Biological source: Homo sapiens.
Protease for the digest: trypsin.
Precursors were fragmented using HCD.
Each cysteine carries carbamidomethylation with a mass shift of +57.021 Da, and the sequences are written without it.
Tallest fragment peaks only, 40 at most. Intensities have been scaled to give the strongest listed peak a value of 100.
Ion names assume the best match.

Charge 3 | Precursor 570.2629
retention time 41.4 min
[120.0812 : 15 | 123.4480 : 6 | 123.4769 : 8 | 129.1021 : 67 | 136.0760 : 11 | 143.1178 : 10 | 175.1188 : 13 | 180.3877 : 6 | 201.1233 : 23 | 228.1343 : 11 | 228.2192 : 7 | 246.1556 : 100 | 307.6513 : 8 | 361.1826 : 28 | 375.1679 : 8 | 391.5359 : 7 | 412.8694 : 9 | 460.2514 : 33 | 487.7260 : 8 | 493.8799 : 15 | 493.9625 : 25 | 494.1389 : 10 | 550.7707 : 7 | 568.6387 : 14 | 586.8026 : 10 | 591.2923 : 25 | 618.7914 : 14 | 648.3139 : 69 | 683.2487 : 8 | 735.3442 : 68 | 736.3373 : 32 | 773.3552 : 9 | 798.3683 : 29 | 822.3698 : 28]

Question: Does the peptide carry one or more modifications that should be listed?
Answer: Yes, it carries oxidation on M3.

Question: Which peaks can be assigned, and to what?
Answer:
mz,ion
175.1188,y1+ +R
246.1556,y2+ +A
361.1826,y3+ +D
460.2514,y4+ +V
591.2923,y5+ +M
648.3139,y6+ +G
735.3442,y7+ +S
822.3698,y8+ +S
228.1343,b2+ +IN
375.1679,b3+ +M[Oxidation]
773.3552,b7+

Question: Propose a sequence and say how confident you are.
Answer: INM[Oxidation]NGINNSSGMVDAR
Match confidence: 0.99

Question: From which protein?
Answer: Ubiquitin-conjugating enzyme E2 variant 2 (UBE2V2, Q15819), residues 86 to 101.

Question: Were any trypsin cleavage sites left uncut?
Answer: None.

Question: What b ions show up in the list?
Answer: b2, b3 and b7.

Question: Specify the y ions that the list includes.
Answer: y1, y2, y3, y4, y5, y6, y7 and y8.